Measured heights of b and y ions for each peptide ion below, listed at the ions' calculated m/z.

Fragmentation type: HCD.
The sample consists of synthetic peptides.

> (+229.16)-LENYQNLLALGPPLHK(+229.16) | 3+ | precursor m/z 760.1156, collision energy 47
257.171 34 y2²⁺
313.713 6 y3²⁺
343.254 32 b1
362.239 11 y4²⁺
376.276 78 y1
410.766 12 y5²⁺
472.297 39 b2
513.335 70 y2
586.340 100 b3
626.419 14 y3
723.471 30 y4
749.403 39 b4
820.524 13 y5
877.462 33 b5
991.505 47 b6
1104.589 11 b7
1217.673 3 b8
1288.710 1 b9

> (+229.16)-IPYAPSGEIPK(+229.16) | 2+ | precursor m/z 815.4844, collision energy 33
343.254 90 b1
376.276 8 y1
440.307 3 b2
473.328 100 y2
478.784 7 y7²⁺
514.303 4 y8²⁺
586.413 14 y3
603.370 12 b3
644.361 10 y10²⁺
674.407 22 b4
715.455 2 y4
772.477 5 y5
858.492 2 b6
859.509 5 y6
956.561 43 y7
1027.599 9 y8
1044.556 10 b8
1157.640 8 b9
1190.662 4 y9
1287.715 50 y10

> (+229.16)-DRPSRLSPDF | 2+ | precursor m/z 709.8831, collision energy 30
345.197 6 b1
378.166 2 y3
421.246 3 b5²⁺
477.788 1 b6²⁺
501.298 4 b2
521.304 3 b7²⁺
537.788 20 y9²⁺
627.344 100 b9²⁺
918.468 4 y8
1074.569 2 y9

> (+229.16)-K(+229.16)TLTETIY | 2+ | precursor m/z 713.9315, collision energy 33
182.081 3 y1
295.165 4 y2
451.807 8 b4²⁺
516.329 43 b5²⁺
566.853 100 b6²⁺
587.428 3 b1
623.395 33 b7²⁺
688.476 1 b2
801.560 2 b3
902.608 2 b4
1031.650 4 b5
1132.698 5 b6

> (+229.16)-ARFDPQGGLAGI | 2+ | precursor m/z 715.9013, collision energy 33
132.102 7 y1
189.123 11 y2
260.160 9 y3
301.207 1 b1
373.245 2 y4
457.308 3 b2
472.761 9 b6²⁺
487.287 3 y6
501.272 4 b7²⁺
529.783 31 b8²⁺
586.325 74 b9²⁺
604.377 2 b3
621.843 89 b10²⁺
650.354 44 b11²⁺
712.399 50 y8
719.404 100 b4
944.515 5 b6
1001.537 3 b7
1058.558 6 b8
1171.642 6 b9
1242.679 2 b10
1299.701 2 b11

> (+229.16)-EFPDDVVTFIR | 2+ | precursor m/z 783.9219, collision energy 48
175.119 68 y1
288.203 9 y2
359.213 100 b1
435.271 8 y3
506.281 42 b2
536.319 8 y4
603.334 2 b3
635.388 5 y5
718.361 14 b4
734.456 20 y6
833.388 70 b5
849.483 10 y7
932.456 10 b6
964.510 2 y8
1031.525 2 b7
1061.563 3 y9

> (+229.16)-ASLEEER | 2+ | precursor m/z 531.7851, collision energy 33
175.119 59 y1
301.207 12 b1
304.162 100 y2
388.239 8 b2
433.204 19 y3
501.323 14 b3
630.366 42 b4
759.409 82 b5
762.363 13 y6
888.451 35 b6

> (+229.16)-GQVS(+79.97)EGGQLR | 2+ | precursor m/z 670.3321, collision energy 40
175.119 100 y1
287.192 34 b1
288.203 11 y2
415.250 56 b2
416.262 14 y3
473.283 5 y4
514.319 27 b3
530.305 64 y5
659.347 18 y6

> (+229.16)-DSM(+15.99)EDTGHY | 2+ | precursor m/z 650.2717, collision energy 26
319.140 23 y2
345.197 4 b1
376.162 9 y3
477.209 33 y4
559.735 100 b8²⁺
592.236 3 y5
708.307 4 b4
823.334 47 b5
924.382 14 b6
955.346 4 y8
981.403 62 b7

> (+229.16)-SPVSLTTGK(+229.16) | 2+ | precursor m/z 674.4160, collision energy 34
317.202 100 b1
318.200 7 y4²⁺
376.276 19 y1
433.297 22 y2
513.323 18 b3
516.319 12 y8²⁺
534.345 29 y3
600.355 18 b4
635.393 39 y4
713.440 13 b5
748.477 15 y5
814.487 11 b6
835.509 30 y6
915.535 6 b7
934.577 6 y7
972.556 4 b8
1031.630 59 y8